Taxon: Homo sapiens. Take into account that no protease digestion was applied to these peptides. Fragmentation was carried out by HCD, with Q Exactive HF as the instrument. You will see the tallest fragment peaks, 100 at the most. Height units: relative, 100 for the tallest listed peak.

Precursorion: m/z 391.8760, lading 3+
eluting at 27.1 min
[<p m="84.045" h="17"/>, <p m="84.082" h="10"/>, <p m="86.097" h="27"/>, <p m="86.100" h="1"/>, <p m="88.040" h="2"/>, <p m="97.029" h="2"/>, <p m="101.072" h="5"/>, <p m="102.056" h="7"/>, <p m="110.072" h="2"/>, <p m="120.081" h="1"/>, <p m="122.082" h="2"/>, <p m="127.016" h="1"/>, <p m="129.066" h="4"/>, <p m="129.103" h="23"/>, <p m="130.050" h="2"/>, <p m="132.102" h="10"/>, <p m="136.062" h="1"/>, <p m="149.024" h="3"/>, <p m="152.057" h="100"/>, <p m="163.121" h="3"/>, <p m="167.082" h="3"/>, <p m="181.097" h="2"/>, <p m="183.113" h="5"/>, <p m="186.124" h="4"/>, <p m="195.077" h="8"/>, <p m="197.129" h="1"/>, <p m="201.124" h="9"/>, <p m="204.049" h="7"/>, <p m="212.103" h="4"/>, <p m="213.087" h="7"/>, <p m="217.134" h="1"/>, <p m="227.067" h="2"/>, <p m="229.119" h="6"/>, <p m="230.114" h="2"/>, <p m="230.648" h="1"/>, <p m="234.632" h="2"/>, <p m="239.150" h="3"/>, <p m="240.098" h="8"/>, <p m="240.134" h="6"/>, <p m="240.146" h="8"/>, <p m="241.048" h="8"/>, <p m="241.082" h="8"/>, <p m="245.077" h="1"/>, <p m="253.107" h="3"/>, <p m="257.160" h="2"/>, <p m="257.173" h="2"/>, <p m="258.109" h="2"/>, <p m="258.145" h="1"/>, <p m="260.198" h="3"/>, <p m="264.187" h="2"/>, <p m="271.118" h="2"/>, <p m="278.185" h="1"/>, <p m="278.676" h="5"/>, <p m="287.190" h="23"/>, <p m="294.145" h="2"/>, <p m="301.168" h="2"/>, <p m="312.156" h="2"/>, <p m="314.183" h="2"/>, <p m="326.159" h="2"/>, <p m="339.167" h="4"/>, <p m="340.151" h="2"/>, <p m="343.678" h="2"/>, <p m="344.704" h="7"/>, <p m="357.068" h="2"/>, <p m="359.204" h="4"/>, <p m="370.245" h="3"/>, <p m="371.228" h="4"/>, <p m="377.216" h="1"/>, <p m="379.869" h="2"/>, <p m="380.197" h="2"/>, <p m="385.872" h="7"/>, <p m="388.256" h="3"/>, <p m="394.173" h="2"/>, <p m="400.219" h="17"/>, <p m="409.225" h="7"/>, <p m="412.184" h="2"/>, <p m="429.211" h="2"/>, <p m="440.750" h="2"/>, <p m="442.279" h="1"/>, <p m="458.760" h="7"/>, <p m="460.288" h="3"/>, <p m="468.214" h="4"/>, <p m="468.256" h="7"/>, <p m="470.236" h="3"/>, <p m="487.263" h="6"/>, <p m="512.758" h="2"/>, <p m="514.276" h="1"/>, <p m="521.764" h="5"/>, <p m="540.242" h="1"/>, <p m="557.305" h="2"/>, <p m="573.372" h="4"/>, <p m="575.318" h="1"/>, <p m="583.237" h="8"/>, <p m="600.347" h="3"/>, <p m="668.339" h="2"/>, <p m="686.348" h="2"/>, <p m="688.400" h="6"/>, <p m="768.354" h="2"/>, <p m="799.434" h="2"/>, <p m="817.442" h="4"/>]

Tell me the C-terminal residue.
The residue is leucine or isoleucine (L/I).

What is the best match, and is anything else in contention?
QEVEDGKQKL
ID confidence: very strong
Alternatives: none found

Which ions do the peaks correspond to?
84.045 is E-H2O immonium; 84.082 is K-NH3 immonium; 86.097 is L/I immonium; 88.040 is D immonium; 101.072 is a1; 102.056 is E immonium; 132.102 is y1; 230.114 is a2; 240.098 is b2-H2O; 241.082 is b2-NH3; 258.109 is b2; 260.198 is y2; 278.676 is y5-NH3++; 287.190 is y5++; 314.183 is internal-GKQ; 339.167 is b3-H2O; 340.151 is b3-NH3; 344.704 is y6++; 370.245 is y3-H2O; 371.228 is y3-NH3; 385.872 is prec-H2O+++; 388.256 is y3; 400.219 is y7-H2O++; 409.225 is y7++; 429.211 is internal-DGKQ; 442.279 is internal-GKQK; 458.760 is y8++; 468.214 is b4-H2O; 512.758 is b9-H2O++; 514.276 is y9-H2O++; 521.764 is b9++; 573.372 is y5; 583.237 is b5-H2O; 688.400 is y6; 768.354 is b7-H2O; 799.434 is y7-H2O; 817.442 is y7

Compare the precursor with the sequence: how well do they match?
The theoretical m/z is 391.8752, which gives an error of +2.1 ppm.